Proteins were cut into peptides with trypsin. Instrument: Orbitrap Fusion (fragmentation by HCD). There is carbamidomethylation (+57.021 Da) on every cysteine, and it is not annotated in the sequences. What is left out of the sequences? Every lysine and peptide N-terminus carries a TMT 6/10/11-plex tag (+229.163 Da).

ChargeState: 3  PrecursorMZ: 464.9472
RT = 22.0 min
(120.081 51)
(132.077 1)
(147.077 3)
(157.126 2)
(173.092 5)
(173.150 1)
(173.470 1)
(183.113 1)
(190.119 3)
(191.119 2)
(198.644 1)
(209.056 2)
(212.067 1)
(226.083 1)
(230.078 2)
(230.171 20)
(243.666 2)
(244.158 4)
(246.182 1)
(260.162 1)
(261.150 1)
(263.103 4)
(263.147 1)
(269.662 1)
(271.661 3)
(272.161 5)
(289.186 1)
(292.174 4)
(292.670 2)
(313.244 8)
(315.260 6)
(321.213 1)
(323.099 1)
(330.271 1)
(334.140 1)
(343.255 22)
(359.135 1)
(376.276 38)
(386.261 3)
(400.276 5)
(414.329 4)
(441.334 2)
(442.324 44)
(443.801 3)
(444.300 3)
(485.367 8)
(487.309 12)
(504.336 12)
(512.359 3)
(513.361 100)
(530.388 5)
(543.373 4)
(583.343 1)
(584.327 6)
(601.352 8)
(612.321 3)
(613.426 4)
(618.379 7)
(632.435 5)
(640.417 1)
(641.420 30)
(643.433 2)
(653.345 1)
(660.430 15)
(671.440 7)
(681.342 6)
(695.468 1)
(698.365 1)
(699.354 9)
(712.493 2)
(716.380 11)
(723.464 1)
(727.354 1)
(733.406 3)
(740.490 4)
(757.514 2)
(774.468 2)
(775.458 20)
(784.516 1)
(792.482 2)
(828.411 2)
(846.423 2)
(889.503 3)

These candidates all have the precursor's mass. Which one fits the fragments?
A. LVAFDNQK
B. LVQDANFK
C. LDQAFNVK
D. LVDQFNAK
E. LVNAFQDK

Select A (LVAFDNQK). The b and y ion matches total 10 for A, 3 for B, 2 for C, 3 for D and 4 for E.

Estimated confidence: confident
Ions assigned: immonium F 120.08, internal-DN 230.08, whole tag 230.17, y_2-NH3++ 244.16, internal-FD 263.10, a_1+ 315.26, internal-AFD 334.14, b_1+ 343.26, y_1+ 376.28, a_2+ 414.33, b_2+ 442.32, a_3+ 485.37, y_2-NH3+ 487.31, y_2+ 504.34, b_3+ 513.36, y_3-NH3+ 601.35, y_3+ 618.38, a_4+ 632.44, b_4+ 660.43, y_4-NH3+ 716.38, y_4+ 733.41, b_5+ 775.46, b_6+ 889.50